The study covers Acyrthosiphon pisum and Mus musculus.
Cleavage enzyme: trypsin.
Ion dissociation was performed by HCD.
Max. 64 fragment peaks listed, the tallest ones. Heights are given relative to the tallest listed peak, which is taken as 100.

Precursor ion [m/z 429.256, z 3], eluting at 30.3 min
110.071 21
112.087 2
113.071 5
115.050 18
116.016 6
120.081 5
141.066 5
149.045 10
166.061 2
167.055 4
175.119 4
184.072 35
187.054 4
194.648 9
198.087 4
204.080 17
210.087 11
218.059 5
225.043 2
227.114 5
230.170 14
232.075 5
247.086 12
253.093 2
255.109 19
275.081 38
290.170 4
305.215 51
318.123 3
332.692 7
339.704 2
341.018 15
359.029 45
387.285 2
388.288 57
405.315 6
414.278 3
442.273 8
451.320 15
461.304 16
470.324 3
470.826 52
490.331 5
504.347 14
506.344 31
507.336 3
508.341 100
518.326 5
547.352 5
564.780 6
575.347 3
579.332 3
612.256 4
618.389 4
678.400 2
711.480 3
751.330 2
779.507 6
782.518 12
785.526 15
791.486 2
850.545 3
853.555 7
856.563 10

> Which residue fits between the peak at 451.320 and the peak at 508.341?
The peaks are 57.021 apart, matching glycine (G) with residue mass 57.021.

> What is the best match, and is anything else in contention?
GGC[Carbamidomethyl]AK[TMTpro]GK[TMTpro] (98%)

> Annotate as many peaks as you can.
y1: 451.320
y2: 508.341
y3++: 470.826
y4++: 506.344
b2: 115.050
b3: 275.081
y2-H2O: 490.331
a3: 247.086
intact tag: 305.215